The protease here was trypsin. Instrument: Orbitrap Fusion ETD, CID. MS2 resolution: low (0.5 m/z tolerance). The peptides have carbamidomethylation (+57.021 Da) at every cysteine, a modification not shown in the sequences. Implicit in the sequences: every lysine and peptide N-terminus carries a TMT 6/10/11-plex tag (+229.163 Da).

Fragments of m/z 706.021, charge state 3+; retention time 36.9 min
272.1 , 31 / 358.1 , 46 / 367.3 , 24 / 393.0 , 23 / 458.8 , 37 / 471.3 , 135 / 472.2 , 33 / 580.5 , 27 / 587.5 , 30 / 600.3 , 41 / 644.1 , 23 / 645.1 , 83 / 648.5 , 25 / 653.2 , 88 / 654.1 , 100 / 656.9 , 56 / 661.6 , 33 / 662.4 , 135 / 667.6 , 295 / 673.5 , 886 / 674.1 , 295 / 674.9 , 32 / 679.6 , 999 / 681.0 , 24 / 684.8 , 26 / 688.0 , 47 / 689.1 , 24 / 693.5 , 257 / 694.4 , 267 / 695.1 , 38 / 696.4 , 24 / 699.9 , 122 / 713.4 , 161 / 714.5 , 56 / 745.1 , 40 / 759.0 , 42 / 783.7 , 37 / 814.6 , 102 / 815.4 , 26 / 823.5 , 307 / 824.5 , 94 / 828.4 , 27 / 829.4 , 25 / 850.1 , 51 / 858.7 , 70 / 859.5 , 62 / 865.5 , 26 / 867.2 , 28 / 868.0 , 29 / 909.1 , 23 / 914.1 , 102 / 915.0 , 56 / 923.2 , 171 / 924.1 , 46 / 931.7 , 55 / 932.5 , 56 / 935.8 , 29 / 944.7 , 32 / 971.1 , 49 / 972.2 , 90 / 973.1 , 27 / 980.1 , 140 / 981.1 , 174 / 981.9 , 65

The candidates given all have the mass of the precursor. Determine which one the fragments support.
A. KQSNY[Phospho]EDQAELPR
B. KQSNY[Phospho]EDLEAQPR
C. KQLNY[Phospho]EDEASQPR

B

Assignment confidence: near certain, 98%
Annotated peaks: 823.5 [b9^2+] | 693.5 [b7-H2O^2+] | 923.2 [b11^2+] | 713.4 [y6] | 471.3 [y4] | 914.1 [b11-H2O^2+] | 814.6 [b9-H2O^2+] | 645.1 [b6^2+] | 714.5 [y6 isotope] | 759.0 [b8^2+] | 600.3 [y5] | 472.2 [y4 isotope] | 272.1 [y2] | 587.5 [b1] | 828.4 [y7]